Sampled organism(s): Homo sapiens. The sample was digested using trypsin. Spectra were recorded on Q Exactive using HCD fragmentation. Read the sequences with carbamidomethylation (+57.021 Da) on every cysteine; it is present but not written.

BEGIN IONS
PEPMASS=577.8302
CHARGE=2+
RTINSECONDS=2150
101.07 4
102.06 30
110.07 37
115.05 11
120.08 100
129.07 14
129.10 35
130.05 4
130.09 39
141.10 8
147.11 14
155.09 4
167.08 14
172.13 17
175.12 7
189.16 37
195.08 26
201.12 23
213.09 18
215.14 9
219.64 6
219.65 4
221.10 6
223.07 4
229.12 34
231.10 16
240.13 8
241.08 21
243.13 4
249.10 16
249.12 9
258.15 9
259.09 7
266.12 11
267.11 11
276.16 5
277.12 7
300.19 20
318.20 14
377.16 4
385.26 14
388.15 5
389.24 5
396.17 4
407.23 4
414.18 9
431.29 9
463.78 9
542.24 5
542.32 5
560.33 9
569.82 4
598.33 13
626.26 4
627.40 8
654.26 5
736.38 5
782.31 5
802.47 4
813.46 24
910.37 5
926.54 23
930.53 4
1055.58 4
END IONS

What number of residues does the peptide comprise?
Its length is 9 residues.

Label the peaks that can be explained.
y1+	175.12
y3+	385.26
y4+	627.40
y6+	813.46
y6++	407.23
y7+	926.54
y7++	463.78
y8+	1055.58
b2+	229.12
a2+	201.12
imm. E	102.06

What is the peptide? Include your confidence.
VELGEK[+114.0429]PLR [near certain]

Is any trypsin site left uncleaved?
None were missed.

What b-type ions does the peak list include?
b2.

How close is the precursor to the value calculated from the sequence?
The calculated m/z is 577.8300, so the error is +0.3 ppm.

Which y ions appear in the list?
y1, y3, y4, y6, y7 and y8.